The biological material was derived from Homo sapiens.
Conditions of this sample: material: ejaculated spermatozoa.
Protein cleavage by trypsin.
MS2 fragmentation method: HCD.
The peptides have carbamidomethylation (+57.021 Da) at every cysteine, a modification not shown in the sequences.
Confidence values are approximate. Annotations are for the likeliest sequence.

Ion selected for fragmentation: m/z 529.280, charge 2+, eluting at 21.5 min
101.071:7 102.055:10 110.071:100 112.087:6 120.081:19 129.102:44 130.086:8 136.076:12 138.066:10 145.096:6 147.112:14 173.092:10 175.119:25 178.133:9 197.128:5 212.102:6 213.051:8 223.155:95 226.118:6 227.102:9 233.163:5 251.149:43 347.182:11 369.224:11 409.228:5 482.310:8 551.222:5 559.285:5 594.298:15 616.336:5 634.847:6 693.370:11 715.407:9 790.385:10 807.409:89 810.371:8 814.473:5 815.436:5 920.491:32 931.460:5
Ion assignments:
mz,ion
175.119,y1 +R
594.298,y5
693.370,y6 +V
807.409,y7 +N
920.491,y8 +I
251.149,b2 +HI
790.385,y7-NH3
223.155,a2
110.071,imm. H
112.087,imm. R-NH3
120.081,imm. F
Top candidate: HINVFTNGR
Match confidence: 0.99
Calculated mass: 1056.5465 Da | Intensity explained: 64% | Bonds covered: 5 of 8